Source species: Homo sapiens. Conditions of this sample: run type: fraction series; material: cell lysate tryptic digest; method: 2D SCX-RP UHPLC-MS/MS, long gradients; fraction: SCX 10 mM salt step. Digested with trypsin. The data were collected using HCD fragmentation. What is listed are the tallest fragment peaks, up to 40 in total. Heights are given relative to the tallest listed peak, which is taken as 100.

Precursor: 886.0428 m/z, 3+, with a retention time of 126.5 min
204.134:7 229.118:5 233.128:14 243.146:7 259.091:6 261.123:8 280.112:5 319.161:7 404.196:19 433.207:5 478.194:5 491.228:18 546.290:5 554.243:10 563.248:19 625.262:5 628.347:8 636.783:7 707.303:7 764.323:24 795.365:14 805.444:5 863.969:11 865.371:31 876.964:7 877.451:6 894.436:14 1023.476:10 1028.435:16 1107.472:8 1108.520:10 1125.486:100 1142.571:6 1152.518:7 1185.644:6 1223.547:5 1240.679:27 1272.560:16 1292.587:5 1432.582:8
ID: YAQDFGLVEEAC[Carbamidomethyl]FPYTGTDSPC[Carbamidomethyl]K isolated at M+1 (0.90)
PTMs: carbamidomethylation on C12 and carbamidomethylation on C22; Monoisotopic mass: 2654.1305 Da; Share of listed intensity explained: 76%; From protein: Dipeptidyl peptidase 1 (CTSC, P53634); Position in protein: 310-332; Organism: Homo sapiens; Residues the ladder does not order: Y1-D4, G6-L7, T18-D19, P21-K23
Ions assigned: {"404.196": "y3", "491.228": "y4", "707.303": "y6", "764.323": "y7", "865.371": "y8", "1028.435": "y9", "1125.486": "y10", "563.248": "y10^2", "1272.560": "y11", "636.783": "y11^2", "1432.582": "y12", "478.194": "b4", "625.262": "b5", "795.365": "b7", "894.436": "b8", "1023.476": "b9", "1152.518": "b10", "1223.547": "b11", "1107.472": "y10-18", "554.243": "y10-18^2", "229.118": "int. VE", "233.128": "int. PY-28", "259.091": "int. EE", "261.123": "int. PY", "433.207": "int. DFGL"}